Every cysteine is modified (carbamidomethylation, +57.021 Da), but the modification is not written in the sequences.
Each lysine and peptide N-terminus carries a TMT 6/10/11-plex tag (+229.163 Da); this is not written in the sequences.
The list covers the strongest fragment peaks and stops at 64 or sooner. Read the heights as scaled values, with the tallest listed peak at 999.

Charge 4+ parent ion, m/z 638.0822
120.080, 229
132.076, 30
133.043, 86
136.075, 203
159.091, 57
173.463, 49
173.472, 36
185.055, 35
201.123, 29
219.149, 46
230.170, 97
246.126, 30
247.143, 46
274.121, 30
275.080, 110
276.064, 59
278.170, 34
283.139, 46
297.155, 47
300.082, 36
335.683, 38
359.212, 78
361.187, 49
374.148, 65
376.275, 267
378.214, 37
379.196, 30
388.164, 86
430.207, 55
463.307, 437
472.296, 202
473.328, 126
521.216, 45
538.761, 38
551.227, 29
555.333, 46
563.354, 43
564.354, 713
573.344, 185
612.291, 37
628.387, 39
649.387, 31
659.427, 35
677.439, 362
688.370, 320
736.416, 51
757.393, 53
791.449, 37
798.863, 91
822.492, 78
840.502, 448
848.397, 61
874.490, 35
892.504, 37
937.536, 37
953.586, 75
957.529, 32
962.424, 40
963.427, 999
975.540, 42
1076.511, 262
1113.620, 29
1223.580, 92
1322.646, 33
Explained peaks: y1 +K at 376.28, y2 +S at 463.31, y3 +T at 564.35, y4 +L at 677.44, y5 +Y at 840.50, y6 +I at 953.59, y7 +C at 1113.62, b1 +E at 359.21, b2 +I at 472.30, b3 +T at 573.34, b4 +D at 688.37, b5 +C at 848.40, b6 +D at 963.43, b7 +I at 1076.51, b8 +F at 1223.58, b9 +V at 1322.65, y4-H2O at 659.43, y5-H2O at 822.49, b3-H2O at 555.33, internal-FV-CO at 219.15, internal-CI-CO at 246.13, internal-FV at 247.14, internal-CI at 274.12, internal-NC at 275.08, internal-DC at 276.06, internal-FVN at 361.19, internal-VNC at 374.15, internal-NCI at 388.16, internal-FVNC at 521.22, internal-NCIY at 551.23, imm(F) at 120.08, imm(C(cam)) at 133.04, imm(Y) at 136.08, whole tag at 230.17
What it could be:
1) EITDCDIFVNCIYLTSK, 99%
Modifications: only the fixed ones; Theoretical neutral mass: 2548.2959 Da; Matched intensity: 82%; Cleavages seen: 16 of 16; Protein match: Saccharopine dehydrogenase [NAD(+), L-lysine-forming] (CTHT_0060440, G0SF14); Protein's organism: Chaetomium thermophilum; Termini: one end was not made by the enzyme

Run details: The analysed material came from Thermochaetoides thermophila. Conditions of this sample: strain: CGMCC 3.17990; material: mycelium; medium: CCM medium; time: 3 days growth; temperature: 30, 50 and 55 °C mixed in one TMT set; fraction: 3. Protease for the digest: trypsin. The instrument in this experiment was Q Exactive Plus; ions were fragmented by HCD.